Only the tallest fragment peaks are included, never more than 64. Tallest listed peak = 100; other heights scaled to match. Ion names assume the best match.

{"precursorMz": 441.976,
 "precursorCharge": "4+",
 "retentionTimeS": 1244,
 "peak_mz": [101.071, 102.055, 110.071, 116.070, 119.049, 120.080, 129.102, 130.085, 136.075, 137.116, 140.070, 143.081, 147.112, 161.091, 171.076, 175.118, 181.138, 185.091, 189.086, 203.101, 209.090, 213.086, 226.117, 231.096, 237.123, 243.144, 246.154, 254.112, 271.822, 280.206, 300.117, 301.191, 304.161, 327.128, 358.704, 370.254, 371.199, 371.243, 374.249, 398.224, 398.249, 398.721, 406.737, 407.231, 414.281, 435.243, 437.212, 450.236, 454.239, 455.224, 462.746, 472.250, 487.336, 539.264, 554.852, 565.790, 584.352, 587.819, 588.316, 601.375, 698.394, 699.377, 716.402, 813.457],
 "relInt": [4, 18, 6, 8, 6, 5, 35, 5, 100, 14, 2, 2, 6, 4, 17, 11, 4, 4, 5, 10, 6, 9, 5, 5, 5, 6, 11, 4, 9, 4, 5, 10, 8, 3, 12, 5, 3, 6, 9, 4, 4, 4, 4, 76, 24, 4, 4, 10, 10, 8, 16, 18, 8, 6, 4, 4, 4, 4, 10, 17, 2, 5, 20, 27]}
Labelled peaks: imm. Q 101.071; imm. E 102.055; imm. Y 136.075; int(ST-CO) 161.091; int(ST-H2O) 171.076; y1 175.118; int(PN(deam)-CO) 185.091; int(ST) 189.086; int(TE-CO) 203.101; int(PN(deam)) 213.086; b2-NH3 226.117; int(TE) 231.096; b2 243.144; y2 246.154; y7+++ 271.822; y5++ 301.191; int(PN(deam)N) 327.128; y6++ 358.704; b3 371.199; y3 374.249; y7-NH3++ 398.721; y7++ 407.231; b4-H2O 454.239; b4-NH3 455.224; y8-H2O++ 462.746; b4 472.250; y4 487.336; y10++ 565.790; y5-NH3 584.352; y5 601.375; y6-NH3 699.377; y6 716.402; y7 813.457
Sequences that fit:
1. NKQTYSTEPN(deam)NLKAR, 99%
Calculated mass: 1763.8802 Da
Matched intensity: 68%
Bond coverage: 11 of 14
Protein's organism: Homo sapiens
Order taken from the database: N1-K2, S6-E8

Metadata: Sample species: Homo sapiens. Conditions of this sample: material: cell lysate; method: SILAC, Q Exactive; silac pair: MCF-10A vs MCF-7. Enzyme: trypsin. The method of fragmentation was HCD.